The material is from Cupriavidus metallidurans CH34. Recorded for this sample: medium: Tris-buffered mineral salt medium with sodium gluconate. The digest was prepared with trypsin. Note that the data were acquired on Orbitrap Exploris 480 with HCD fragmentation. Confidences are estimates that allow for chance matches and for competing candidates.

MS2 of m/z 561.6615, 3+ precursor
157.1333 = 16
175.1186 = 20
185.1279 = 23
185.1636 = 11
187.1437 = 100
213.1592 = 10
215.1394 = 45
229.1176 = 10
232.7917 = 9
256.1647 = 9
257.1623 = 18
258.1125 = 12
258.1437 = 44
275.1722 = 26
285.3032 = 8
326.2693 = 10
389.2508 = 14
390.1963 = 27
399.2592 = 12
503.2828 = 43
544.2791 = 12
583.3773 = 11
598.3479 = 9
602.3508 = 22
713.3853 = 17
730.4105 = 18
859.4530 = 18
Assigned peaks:
  275.1722 y2
  390.1963 y3
  503.2828 y4
  602.3508 y5
  730.4105 y6
  859.4530 y7
  215.1394 b2
  399.2592 b4
  583.3773 b6
  257.1623 y2-H2O
  258.1437 y2-NH3
  713.3853 y6-NH3
  187.1437 a2
  157.1333 int. LA-CO
  185.1279 int. LA
  185.1636 int. VL-CO
  213.1592 int. VL
  229.1176 int. LD
  256.1647 int. ALA
Peptide matches:
1. TLLALAAGLEQVLDQK [99%]
Elemental formula: C75H131N19O24; Error: +0.7 ppm; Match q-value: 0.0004; Protein match: PhoH family protein (Rmet_1970, Q1LLX7); Residues: 384-399; Neutral mass: 1681.963 Da